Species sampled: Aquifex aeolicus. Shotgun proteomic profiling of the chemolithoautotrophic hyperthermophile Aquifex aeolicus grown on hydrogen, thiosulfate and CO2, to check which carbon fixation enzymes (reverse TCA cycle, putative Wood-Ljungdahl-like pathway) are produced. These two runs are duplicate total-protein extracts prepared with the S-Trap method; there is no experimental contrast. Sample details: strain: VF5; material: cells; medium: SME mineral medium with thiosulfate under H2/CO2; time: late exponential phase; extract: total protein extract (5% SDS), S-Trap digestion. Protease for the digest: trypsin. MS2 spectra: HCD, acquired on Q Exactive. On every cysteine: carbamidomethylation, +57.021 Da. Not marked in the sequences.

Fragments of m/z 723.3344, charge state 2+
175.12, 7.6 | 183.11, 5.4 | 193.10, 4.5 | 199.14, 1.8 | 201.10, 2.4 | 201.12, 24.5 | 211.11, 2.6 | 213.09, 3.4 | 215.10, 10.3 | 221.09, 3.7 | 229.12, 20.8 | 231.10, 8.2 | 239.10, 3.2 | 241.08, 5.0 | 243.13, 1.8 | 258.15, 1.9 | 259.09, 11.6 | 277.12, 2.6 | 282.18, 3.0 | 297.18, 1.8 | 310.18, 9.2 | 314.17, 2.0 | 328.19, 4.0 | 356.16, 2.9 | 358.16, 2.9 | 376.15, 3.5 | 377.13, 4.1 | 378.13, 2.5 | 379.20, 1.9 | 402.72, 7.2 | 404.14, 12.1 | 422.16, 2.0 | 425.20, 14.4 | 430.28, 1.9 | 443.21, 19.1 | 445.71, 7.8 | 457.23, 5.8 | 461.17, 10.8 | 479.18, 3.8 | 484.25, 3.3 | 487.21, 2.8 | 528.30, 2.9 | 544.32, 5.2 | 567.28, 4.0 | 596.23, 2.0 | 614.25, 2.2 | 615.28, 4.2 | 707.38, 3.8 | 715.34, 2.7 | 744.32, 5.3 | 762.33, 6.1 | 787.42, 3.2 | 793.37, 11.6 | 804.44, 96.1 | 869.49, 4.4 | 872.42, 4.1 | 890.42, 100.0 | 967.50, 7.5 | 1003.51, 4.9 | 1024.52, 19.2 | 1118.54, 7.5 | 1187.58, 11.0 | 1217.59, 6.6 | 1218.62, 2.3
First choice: EEYGYPYNAAIR 90%
Formula: C66H92N16O21; Calculated mass: 1444.6623 Da; Precursor mass error: -5.6 ppm; Taxon: Aquifex aeolicus; Measured neutral mass: 1444.654 Da; Cleavage: one end was not made by the enzyme; Order not shown by the fragments: A9-I11
Interpreted peaks:
175.12, 7.6 <y(1)> | 183.11, 5.4 <unassigned> | 193.10, 4.5 <unassigned> | 199.14, 1.8 <unassigned> | 201.10, 2.4 <unassigned> | 201.12, 24.5 <unassigned> | 211.11, 2.6 <unassigned> | 213.09, 3.4 <unassigned> | 215.10, 10.3 <unassigned> | 221.09, 3.7 <unassigned> | 229.12, 20.8 <unassigned> | 231.10, 8.2 <a(2)> | 239.10, 3.2 <unassigned> | 241.08, 5.0 <b(2)-H2O> | 243.13, 1.8 <unassigned> | 258.15, 1.9 <unassigned> | 259.09, 11.6 <b(2)> | 277.12, 2.6 <unassigned> | 282.18, 3.0 <unassigned> | 297.18, 1.8 <unassigned> | 310.18, 9.2 <unassigned> | 314.17, 2.0 <unassigned> | 328.19, 4.0 <unassigned> | 356.16, 2.9 <unassigned> | 358.16, 2.9 <unassigned> | 376.15, 3.5 <unassigned> | 377.13, 4.1 <unassigned> | 378.13, 2.5 <unassigned> | 379.20, 1.9 <unassigned> | 402.72, 7.2 <y(7)++> | 404.14, 12.1 <b(3)-H2O> | 422.16, 2.0 <b(3)> | 425.20, 14.4 <unassigned> | 430.28, 1.9 <y(4)> | 443.21, 19.1 <unassigned> | 445.71, 7.8 <unassigned> | 457.23, 5.8 <unassigned> | 461.17, 10.8 <b(4)-H2O> | 479.18, 3.8 <b(4)> | 484.25, 3.3 <y(8)++> | 487.21, 2.8 <unassigned> | 528.30, 2.9 <unassigned> | 544.32, 5.2 <y(5)> | 567.28, 4.0 <unassigned> | 596.23, 2.0 <unassigned> | 614.25, 2.2 <unassigned> | 615.28, 4.2 <unassigned> | 707.38, 3.8 <y(6)> | 715.34, 2.7 <unassigned> | 744.32, 5.3 <unassigned> | 762.33, 6.1 <unassigned> | 787.42, 3.2 <y(7)-NH3> | 793.37, 11.6 <unassigned> | 804.44, 96.1 <y(7)> | 869.49, 4.4 <unassigned> | 872.42, 4.1 <unassigned> | 890.42, 100.0 <unassigned> | 967.50, 7.5 <y(8)> | 1003.51, 4.9 <unassigned> | 1024.52, 19.2 <y(9)> | 1118.54, 7.5 <unassigned> | 1187.58, 11.0 <y(10)> | 1217.59, 6.6 <unassigned> | 1218.62, 2.3 <unassigned>